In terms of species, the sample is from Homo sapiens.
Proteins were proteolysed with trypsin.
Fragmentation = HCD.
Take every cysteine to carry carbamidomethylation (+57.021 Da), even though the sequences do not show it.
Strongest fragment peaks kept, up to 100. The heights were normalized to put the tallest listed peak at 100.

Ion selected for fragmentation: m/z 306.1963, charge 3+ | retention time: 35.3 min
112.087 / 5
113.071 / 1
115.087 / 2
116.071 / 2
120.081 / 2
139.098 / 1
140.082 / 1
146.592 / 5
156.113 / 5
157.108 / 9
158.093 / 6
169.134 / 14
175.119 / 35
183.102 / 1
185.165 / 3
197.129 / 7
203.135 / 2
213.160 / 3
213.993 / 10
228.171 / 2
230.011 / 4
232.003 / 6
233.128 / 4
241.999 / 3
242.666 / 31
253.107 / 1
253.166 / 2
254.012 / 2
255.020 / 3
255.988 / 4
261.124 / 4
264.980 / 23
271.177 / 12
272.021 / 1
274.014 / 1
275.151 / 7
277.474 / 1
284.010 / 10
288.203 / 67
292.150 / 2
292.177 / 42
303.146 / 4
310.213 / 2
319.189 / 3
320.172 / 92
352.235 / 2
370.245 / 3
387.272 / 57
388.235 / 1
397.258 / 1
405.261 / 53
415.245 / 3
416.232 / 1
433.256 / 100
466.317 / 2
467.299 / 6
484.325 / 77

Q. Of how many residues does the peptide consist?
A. Residues: 7.

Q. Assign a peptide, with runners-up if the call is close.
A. RYLPVLR
ID confidence: 99%

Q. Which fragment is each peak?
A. y1 = 175.119 | y2 = 288.203 | y3 = 387.272 | y4 = 484.325 | y4++ = 242.666 | b2 = 320.172 | b3 = 433.256 | y1-H2O = 157.108 | y1-NH3 = 158.093 | y2-NH3 = 271.177 | y3-NH3 = 370.245 | y4-H2O = 466.317 | y4-NH3 = 467.299 | b2-NH3 = 303.146 | b3-H2O = 415.245 | b3-NH3 = 416.232 | a2 = 292.177 | a3 = 405.261 | int(PV-CO) = 169.134 | int(VL-CO) = 185.165 | int(PV) = 197.129 | int(VL) = 213.160 | int(LPV) = 310.213 | imm. R-NH3 = 112.087

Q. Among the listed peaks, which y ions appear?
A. y1, y2, y3 and y4.